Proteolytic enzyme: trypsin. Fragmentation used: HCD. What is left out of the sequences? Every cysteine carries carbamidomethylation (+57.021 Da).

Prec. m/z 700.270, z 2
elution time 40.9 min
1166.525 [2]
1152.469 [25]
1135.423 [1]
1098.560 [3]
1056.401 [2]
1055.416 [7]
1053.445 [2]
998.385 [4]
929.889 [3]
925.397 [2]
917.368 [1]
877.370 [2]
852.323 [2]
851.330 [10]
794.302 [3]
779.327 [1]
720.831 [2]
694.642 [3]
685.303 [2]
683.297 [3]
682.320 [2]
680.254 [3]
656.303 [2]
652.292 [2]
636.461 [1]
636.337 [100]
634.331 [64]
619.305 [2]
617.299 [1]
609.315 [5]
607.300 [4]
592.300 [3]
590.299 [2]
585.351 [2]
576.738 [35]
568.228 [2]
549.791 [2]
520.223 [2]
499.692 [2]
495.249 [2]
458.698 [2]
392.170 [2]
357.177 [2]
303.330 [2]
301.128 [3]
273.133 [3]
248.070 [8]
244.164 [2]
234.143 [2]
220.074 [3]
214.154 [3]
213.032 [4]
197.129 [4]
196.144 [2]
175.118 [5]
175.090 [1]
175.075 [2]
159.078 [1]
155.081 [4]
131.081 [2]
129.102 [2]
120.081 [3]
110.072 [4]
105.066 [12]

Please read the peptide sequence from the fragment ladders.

The precursor sits at m/z 700.270 with charge 2+, so the neutral mass is 1398.525 Da.

In the y series, reading runs from the C-terminus and begins at water plus a proton (19.018):
y1 175.118: +156.100 = R
y3 392.170: +217.052 = possibly C(+57.02) + G
y4 520.223: +128.053 = Q
y5 680.254: +160.031 = C(+57.02)
y6 794.302: +114.048 = N
y7 851.330: +57.028 = G
y8 998.385: +147.055 = F
y9 1055.416: +57.031 = G
y10 1152.469: +97.053 = P
MH+ minus the last y ion: 247.06 = possibly C(+57.02) + S

Reading, N- to C-terminus: (247.06 Da)PGFGNCQ(217.052 Da)R (unresolved stretches are given as masses).

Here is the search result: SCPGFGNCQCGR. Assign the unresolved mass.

The gap of 247.06 is SC(cam), calculated 247.063.
The gap of 217.052 is C(cam)G, calculated 217.052.
The peptide's calculated mass is 1398.523 Da.

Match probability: 99%
Matched peaks:
y10(2+) 576.738
y10 1152.469
y7 851.330
b2 248.070
y9 1055.416
y1 175.118
y8 998.385
y5 680.254
F immonium 120.081
y6 794.302
a2 220.074
y8(2+) 499.692
y4 520.223
y10-NH3(2+) 568.228
y3 392.170
y10-NH3 1135.423